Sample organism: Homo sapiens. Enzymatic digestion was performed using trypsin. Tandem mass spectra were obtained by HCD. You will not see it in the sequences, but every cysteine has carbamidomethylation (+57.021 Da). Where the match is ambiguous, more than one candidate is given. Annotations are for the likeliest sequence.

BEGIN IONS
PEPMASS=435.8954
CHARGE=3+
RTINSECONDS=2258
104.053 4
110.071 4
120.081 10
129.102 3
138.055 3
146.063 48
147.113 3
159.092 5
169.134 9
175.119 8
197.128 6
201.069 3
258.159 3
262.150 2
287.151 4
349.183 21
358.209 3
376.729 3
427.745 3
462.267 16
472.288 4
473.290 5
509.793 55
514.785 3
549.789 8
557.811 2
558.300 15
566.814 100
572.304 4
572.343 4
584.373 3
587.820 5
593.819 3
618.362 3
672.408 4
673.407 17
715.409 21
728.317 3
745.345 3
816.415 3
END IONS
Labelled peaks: y(10)^2 (566.814), y(9)^2 (509.793), a(1) (146.063), y(7) (715.409), y(3) (349.183), y(4) (462.267), y(10)-17^2 (558.300), imm(F) (120.081), y(1) (175.119), imm(M) (104.053), y(6) (618.362), b(6) (745.345), y(7)^2 (358.209), y(8)-17^2 (427.745), b(6)-17 (728.317), y(10)-18^2 (557.811), y(2) (262.150)
Assignment: [Acetyl]-MNFRPGVLSSR
Estimated probability: 99%
Mods: acetylation on the N-terminus
Chemical formula: C56H92N18O16S
Calculated mass: 1304.6659 Da
Precursor error: -1.2 ppm
Share of listed intensity explained: 75%
Cleavages seen: 9 of 10
Source protein: Inter-alpha-trypsin inhibitor heavy chain H4 (ITIH4, Q14624)
Protein positions: 658-668
Stretches of unproven order: F3-R4